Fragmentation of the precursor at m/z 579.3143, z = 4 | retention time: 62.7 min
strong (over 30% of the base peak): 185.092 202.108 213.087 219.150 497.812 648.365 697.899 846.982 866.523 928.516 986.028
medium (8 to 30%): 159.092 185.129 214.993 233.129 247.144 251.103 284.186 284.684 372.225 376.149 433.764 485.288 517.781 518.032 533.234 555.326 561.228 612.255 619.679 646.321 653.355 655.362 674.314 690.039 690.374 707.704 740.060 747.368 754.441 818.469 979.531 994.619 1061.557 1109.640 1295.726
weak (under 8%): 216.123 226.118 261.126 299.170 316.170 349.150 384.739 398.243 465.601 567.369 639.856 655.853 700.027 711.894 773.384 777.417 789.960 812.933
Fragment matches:
372.225 → y4
866.523 → y8
433.764 → y8^2+
994.619 → y9
497.812 → y9^2+
1109.640 → y10
555.326 → y10^2+
1295.726 → y11
648.365 → y11^2+
697.899 → y12^2+
465.601 → y12^3+
754.441 → y13^2+
789.960 → y14^2+
818.469 → y15^2+
846.982 → y16^2+
928.516 → y17^2+
986.028 → y18^2+
690.039 → y19^3+
517.781 → y19^4+
247.144 → b2
639.856 → y11-NH3^2+
219.150 → a2
185.092 → int PD-CO
185.129 → int AL
213.087 → int PD
226.118 → int QP
299.170 → int GGAL
349.150 → int YGGA
376.149 → int PDY
561.228 → int PDYGGA
159.092 → imm. W
518.032 → y19^4+ 13C
690.374 → y19^3+ 13C
Possible peptides:
1. FVPDYGGALVWDKPLRQPGAK, near certain, 99%
Calculated mass: 2313.2270 Da | Mass error: +0.5 ppm | Explained intensity: 70% | Source protein: Uncharacterized protein (Esi_0465_0003, D7G251) | Residues: 108-128 | Taxon: Ectocarpus siliculosus | Residues whose order the peaks leave open: F1-V2, P14-Q17, P18-K21

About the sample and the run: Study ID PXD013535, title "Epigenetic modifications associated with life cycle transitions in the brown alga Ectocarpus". Taxon: Ectocarpus siliculosus. Recorded for this sample: strain: Ec32; material: histones from isolated nuclei; extract: acid-extracted histones, SDS-PAGE gel band, protease digest. Digestion enzyme: trypsin. Instrument: Q Exactive HF-X, HCD.